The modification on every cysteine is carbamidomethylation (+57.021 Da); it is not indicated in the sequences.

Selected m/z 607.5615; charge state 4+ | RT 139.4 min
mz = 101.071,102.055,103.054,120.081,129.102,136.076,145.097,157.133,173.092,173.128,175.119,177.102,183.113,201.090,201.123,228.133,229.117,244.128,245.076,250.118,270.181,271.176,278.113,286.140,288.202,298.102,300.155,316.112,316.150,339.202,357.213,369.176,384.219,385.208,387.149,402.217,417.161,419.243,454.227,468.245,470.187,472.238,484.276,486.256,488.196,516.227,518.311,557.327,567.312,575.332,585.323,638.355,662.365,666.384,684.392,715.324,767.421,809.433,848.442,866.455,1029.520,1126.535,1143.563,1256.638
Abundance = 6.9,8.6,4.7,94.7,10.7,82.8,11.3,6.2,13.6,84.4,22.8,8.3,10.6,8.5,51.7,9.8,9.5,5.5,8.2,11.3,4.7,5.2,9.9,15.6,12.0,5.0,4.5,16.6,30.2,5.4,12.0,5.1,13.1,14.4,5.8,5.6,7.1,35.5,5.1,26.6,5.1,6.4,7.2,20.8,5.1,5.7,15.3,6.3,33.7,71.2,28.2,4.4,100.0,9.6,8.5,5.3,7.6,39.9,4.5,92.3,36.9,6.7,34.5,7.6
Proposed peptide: TVDIGVVTAEDALNYGFSGVMLR
Conf.: confident
Modifications: none
Formula: C107H171N27O35S
Mass error: +0.7 ppm
Matched intensity: 91%
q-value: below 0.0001
Protein: NADH dehydrogenase [ubiquinone] iron-sulfur protein 2, mitochondrial (Ndufs2, Q91WD5)
Location: 272-294
Observed mass: 2426.217 Da
Order not shown by the fragments: T1-V2, I4-G5, T8-A12
Ions assigned:
- y(1), 175.119
- y(2), 288.202
- y(3), 419.243
- y(4), 518.311
- y(5), 575.332
- y(6), 662.365
- y(7), 809.433
- y(8), 866.455
- y(9), 1029.520
- y(10), 1143.563
- y(11), 1256.638
- b(2), 201.123
- b(3), 316.150
- b(5), 486.256
- b(6), 585.323
- b(7), 684.392
- y(2)-NH3, 271.176
- y(3)-NH3, 402.217
- y(8)-H2O, 848.442
- y(10)-NH3, 1126.535
- b(2)-H2O, 183.113
- b(5)-H2O, 468.245
- b(6)-H2O, 567.312
- b(7)-H2O, 666.384
- a(2), 173.128
- a(6), 557.327
- TA-CO internal, 145.097
- TA internal, 173.092
- LN internal, 228.133
- DI internal, 229.117
- SGV internal, 244.128
- ED internal, 245.076
- NY-CO internal, 250.118
- IGV internal, 270.181
- NY internal, 278.113
- DIG internal, 286.140
- AED-H2O internal, 298.102
- DAL internal, 300.155
- AED internal, 316.112
- GVVT internal, 357.213
- VDIG internal, 385.208
- AEDA internal, 387.149
- TAED internal, 417.161
- immonium E, 102.055
- immonium F, 120.081
- immonium Y, 136.076

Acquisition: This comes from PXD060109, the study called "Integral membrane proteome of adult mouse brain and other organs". The origin of the sample is Mus musculus. Recorded for this sample: genotype: wild type; material: heart; extract: integral membrane fraction (carbonate-extracted); time: adult. The proteins had been digested by trypsin.